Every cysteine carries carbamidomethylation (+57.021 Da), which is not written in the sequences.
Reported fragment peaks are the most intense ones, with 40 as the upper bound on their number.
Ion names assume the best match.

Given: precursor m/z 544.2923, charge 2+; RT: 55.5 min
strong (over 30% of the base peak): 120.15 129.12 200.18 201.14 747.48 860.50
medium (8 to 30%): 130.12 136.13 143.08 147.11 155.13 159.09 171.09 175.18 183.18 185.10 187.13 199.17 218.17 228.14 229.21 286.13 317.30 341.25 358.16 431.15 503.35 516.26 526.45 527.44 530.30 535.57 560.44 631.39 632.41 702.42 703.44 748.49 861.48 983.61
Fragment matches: 147.11 (y1) | 218.17 (y2) | 317.30 (y3) | 503.35 (y4) | 632.41 (y5) | 747.48 (y6) | 860.50 (y7) | 228.14 (b2) | 341.25 (b3) | 129.12 (y1-H2O) | 200.18 (a2) | 535.57 (parent-H2O++) | 159.09 (Imm-W) | 748.49 (y6 isotope) | 861.48 (y7 isotope)
Likeliest peptide: NLIDEWVAK
Estimated confidence: 0.99
Other contenders: none
Chemical formula: C50H78N12O15
Monoisotopic mass: 1086.5710 Da
Mass error: -0.8 ppm
Taxon: Exaiptasia diaphana
Measured neutral mass: 1086.570 Da

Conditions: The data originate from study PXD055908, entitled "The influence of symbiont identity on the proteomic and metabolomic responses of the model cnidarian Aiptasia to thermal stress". The specimen is from Exaiptasia diaphana. The sample: material: host tissue fraction (symbionts removed). Cleaved with trypsin. Instrument: Orbitrap Fusion Lumos, HCD. Fragment tolerance: 0.5 m/z.